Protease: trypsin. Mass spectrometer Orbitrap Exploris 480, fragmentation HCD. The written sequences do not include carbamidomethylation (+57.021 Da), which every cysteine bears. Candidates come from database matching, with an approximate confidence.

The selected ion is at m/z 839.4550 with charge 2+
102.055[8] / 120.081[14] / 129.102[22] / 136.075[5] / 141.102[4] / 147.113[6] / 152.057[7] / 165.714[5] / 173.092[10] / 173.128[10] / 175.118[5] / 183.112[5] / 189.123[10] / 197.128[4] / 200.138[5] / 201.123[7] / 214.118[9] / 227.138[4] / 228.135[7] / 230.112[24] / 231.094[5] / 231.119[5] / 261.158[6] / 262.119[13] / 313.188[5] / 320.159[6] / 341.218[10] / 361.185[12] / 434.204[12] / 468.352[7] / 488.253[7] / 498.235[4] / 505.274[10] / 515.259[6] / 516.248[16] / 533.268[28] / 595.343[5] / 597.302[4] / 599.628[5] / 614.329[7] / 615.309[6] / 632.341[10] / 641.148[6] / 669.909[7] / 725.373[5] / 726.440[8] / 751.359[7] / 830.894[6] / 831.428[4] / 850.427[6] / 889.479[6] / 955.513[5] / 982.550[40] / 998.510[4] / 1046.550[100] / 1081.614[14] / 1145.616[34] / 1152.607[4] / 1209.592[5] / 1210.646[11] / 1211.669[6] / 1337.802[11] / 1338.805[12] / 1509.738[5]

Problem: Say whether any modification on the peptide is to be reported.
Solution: Yes, the peptide carries oxidation on M15.

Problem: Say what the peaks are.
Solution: Imm-E = 102.06, Imm-F = 120.08, y_1-H2O = 129.10, y_1 = 147.11, b_2 = 173.09, int. VT-CO = 173.13, int. VT-H2O = 183.11, int. VP = 197.13, int. VT = 201.12, int. NV = 214.12, int. FN = 262.12, int. NVV = 313.19, b_3 = 320.16, int. FNV = 361.19, b_4 = 434.20, a_5 = 505.27, b_5-H2O = 515.26, b_5-NH3 = 516.25, b_5 = 533.27, int. PVVAEV = 595.34, b_6-H2O = 614.33, b_6-NH3 = 615.31, b_6 = 632.34, y_7 = 751.36, y_8 = 850.43, y_10-CH4SO = 982.55, y_10 = 1046.55, y_11-CH4SO = 1081.61, y_11 = 1145.62

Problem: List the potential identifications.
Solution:
  TAFNVVPVVAEVTGM(ox)K (0.90)

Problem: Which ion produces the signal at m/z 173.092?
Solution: m/z: 173.092 | Ion: b_2 | Description: the first 2 residues (TA), charge 1+

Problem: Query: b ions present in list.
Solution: b2, b3, b4, b5 and b6.

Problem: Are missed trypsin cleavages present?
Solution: No.

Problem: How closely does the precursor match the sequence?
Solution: The mass error is +8.8 ppm, as the calculated m/z is 839.4476.